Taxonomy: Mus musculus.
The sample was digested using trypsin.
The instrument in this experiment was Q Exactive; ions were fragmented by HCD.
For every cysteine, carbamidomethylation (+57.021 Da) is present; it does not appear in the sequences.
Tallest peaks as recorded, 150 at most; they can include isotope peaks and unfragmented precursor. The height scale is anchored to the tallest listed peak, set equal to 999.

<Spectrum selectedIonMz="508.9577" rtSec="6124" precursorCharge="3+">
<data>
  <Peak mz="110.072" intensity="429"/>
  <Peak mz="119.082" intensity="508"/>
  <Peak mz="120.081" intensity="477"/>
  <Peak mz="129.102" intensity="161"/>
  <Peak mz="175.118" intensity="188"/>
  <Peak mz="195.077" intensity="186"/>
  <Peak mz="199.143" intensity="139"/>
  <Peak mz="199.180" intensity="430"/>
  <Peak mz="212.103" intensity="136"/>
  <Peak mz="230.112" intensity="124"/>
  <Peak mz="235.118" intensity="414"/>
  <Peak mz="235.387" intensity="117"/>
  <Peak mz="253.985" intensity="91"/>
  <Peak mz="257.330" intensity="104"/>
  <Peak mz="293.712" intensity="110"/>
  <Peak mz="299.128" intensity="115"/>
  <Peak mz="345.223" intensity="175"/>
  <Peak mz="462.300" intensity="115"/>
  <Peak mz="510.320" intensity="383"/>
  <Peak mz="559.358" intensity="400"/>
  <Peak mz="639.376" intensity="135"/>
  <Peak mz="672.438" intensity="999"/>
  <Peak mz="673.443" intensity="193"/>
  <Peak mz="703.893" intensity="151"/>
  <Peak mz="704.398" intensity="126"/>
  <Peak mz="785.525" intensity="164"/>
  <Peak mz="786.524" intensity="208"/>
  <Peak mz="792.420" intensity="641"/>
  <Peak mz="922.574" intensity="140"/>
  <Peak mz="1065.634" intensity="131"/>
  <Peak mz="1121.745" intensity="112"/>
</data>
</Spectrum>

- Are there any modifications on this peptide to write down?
  Nope.

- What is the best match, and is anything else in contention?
  TQEFPHILTLIGR
Chance of being right: 0.99

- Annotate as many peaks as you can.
  175.118 y1, 345.223 y3, 559.358 y5, 672.438 y6, 785.525 y7, 922.574 y8, 230.112 b2, 639.376 y11-18^2, 703.893 y12-17^2, 212.103 b2-18, 235.118 internal-PH, 110.072 Imm-H, 120.081 Imm-F, 673.443 y6 iso1, 704.398 y12-17^2 iso1

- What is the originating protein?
  Endoplasmic reticulum aminopeptidase 1 (Erap1, Q9EQH2), residues 818 to 830.